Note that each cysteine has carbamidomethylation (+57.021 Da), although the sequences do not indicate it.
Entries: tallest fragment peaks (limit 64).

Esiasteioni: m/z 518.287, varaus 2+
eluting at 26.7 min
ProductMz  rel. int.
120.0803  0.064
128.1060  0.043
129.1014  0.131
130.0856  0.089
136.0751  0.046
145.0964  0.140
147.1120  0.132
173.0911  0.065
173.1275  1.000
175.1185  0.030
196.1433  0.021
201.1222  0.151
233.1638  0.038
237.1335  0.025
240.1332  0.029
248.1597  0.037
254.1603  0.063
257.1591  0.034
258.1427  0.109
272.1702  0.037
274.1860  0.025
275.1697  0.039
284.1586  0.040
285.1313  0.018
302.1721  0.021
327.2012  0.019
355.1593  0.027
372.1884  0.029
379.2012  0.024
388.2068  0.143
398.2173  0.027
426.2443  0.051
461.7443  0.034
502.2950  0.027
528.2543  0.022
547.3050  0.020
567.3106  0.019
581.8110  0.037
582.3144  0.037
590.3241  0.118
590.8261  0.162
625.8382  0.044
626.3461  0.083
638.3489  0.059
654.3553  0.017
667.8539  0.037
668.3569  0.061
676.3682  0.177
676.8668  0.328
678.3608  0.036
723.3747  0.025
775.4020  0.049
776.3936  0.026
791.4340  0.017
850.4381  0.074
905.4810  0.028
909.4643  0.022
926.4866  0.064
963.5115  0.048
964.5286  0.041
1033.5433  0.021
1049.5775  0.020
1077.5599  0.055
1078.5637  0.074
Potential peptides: {"LFHATFATK": "99%"}
Calculated monoisotopic mass: 1034.5549 Da
Protein: Probable enoyl-CoA hydratase, mitochondrial (ech-6, P34559)
Annotated peaks: y1 (147.1120), y2 (248.1597), y5 (567.3106), y5^2+ (284.1586), y6 (638.3489), y7 (775.4020), y7^2+ (388.2068), y8^2+ (461.7443), b3 (398.2173), y1-H2O (129.1014), y1-NH3 (130.0856), y3-NH3 (302.1721), y7-H2O^2+ (379.2012), a2 (233.1638), imm F (120.0803)

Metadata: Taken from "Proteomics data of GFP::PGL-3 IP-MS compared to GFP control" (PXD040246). Sample: Caenorhabditis elegans. Sample conditions: material: embryos; treatment: heat stress (26 °C); extract: GFP-Trap immunoprecipitation. Proteolysis was carried out with trypsin. Acquisition details: instrument Orbitrap Exploris 480, fragmentation HCD.